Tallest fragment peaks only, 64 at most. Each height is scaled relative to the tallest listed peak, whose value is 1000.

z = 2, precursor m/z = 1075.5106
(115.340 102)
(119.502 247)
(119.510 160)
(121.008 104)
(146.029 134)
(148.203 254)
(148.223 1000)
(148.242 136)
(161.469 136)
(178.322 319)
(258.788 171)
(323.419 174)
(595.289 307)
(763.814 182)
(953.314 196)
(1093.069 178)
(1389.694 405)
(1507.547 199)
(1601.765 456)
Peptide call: YLSANPDPNNENLIGYNNK (uncertain)
Neutral mass: 2149.007 Da
Interpreted peaks:
* 595.289 = y5
* 1389.694 = y12
* 1601.765 = y14

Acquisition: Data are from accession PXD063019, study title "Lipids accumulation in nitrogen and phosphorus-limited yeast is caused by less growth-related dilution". Species listed for the study: Yarrowia lipolytica and Rhodotorula toruloides. Sample details: strain: IFO0880; material: cells; method: label-free data-dependent acquisition, Orbitrap Fusion Lumos. The proteins had been digested by trypsin. Fragmentation | HCD.